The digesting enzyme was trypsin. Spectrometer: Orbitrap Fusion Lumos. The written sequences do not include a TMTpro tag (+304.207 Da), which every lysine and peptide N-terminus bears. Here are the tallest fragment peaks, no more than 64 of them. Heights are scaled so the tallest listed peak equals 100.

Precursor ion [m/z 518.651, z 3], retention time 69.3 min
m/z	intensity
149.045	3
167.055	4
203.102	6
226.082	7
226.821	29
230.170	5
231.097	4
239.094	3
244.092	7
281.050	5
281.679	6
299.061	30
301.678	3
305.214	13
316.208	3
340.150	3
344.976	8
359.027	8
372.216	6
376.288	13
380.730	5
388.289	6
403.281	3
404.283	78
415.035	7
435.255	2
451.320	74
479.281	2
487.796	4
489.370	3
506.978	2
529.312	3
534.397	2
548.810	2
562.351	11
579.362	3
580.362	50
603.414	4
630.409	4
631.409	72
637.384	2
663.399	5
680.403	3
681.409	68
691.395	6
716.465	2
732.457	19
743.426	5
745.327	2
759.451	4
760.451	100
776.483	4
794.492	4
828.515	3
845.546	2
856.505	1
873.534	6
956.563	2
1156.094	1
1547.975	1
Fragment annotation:
- 760.45: b4
- 404.28: b1
- 451.32: y1
- 631.41: b3
- 681.41: y3
- 580.36: y2
- 732.46: a4
- 305.21: whole tag
- 376.29: a1
- 562.35: y2-H2O
- 226.08: NE-H2O internal
- 244.09: NE internal
- 873.53: b5
- 281.68: y2-H2O^2
- 203.10: TE-CO internal
- 663.40: y3-H2O
- 743.43: b4-NH3
- 794.49: y4
- 231.10: TE internal
- 603.41: a3
- 776.48: y4-H2O
- 489.37: a2
- 845.55: a5
- 856.51: b5-NH3
Top hit: VINELTEK
Estimated confidence: 0.99
Mods: only the fixed ones; Intensity explained: 76%; Bonds covered: 6 of 7; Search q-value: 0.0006; Neutral mass: 1552.931 Da; Residues the ladder does not order: I2-N3